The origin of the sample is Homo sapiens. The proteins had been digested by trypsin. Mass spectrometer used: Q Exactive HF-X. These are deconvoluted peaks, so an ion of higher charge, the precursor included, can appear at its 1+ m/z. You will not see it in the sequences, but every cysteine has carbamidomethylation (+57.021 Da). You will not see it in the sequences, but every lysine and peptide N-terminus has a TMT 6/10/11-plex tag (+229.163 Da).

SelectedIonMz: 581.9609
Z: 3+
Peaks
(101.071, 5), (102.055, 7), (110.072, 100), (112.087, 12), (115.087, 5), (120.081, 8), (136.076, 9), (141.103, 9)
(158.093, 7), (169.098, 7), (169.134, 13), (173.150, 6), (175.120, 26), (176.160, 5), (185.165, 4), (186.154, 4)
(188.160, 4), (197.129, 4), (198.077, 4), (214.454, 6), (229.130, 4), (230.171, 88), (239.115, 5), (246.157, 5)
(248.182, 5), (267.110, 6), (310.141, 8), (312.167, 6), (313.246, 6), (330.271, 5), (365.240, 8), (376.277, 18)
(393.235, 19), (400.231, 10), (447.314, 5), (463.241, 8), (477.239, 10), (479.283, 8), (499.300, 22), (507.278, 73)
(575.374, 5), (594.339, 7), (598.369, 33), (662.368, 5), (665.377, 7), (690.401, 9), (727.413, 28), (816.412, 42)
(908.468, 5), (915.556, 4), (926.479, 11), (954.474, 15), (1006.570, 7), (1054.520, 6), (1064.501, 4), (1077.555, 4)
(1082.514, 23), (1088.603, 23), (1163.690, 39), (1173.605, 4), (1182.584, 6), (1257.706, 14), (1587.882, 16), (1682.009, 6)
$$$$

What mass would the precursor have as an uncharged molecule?
1742.861 Da, which is the difference m/z − 1.00728 multiplied by 3.

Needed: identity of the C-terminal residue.
Arginine, symbol R.

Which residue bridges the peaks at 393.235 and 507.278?
The peaks are 114.043 apart, matching asparagine (N) with residue mass 114.043.

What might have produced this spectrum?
{"YNPPDHEVVAM[+15.9949]AR": "99%"}

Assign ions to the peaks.
y1 +R (175.120), y2 +A (246.157), y6 (662.368), b1 +Y (393.235), b2 +N (507.278), b5 +PPD (816.412), b6(2+) +H (477.239), b7 +E (1082.514), y1-17 (158.093), y2-17 (229.130), y4-64 (400.231), y5-64 (499.300), y6-64 (598.369), y7-64 (727.413), y11-64 (1173.605), b7-18 (1064.501), a1 (365.240), a2 (479.283), a7 (1054.520), int. PPD (310.141), immonium E (102.055), immonium H (110.072), immonium R-17 (112.087), immonium Y (136.076), intact tag (230.171)

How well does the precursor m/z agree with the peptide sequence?
The theoretical value, m/z 581.9610, yields a relative error of -0.2 ppm.